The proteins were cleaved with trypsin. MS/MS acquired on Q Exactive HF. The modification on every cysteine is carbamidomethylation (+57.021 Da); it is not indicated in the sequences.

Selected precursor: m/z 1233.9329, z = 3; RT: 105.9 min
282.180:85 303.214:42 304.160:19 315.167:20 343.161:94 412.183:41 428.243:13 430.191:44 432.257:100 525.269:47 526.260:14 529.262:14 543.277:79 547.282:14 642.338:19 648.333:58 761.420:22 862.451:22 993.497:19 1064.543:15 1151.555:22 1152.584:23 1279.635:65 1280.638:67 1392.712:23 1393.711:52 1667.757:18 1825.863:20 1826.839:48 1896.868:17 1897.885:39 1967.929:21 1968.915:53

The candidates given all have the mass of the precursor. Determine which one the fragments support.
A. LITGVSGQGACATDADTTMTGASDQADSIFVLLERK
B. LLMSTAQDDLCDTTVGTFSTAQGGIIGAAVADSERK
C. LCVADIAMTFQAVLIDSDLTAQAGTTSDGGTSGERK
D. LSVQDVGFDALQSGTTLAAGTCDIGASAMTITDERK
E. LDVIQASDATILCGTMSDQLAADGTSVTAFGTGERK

D
The counts of b and y ions that match are 2 for A, 2 for B, 2 for C, 18 for D and 3 for E.

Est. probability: 99%
Fragment assignments: 432.257 (y3), 343.161 (int. VQD), 282.180 (b3-H2O), 543.277 (b5), 1280.638 (y12 M+1), 1279.635 (y12), 648.333 (y5), 525.269 (b5-H2O), 430.191 (int. SVQD), 303.214 (y2), 1392.712 (y13), 1151.555 (y10), 761.420 (y6), 862.451 (y7), 1967.929 (y19), 315.167 (int. SVQ), 1825.863 (y17), 993.497 (y8), 642.338 (b6), 1667.757 (y15), 1896.868 (y18), 1064.543 (y9), 526.260 (b5-NH3), 547.282 (y4), 428.243 (b4)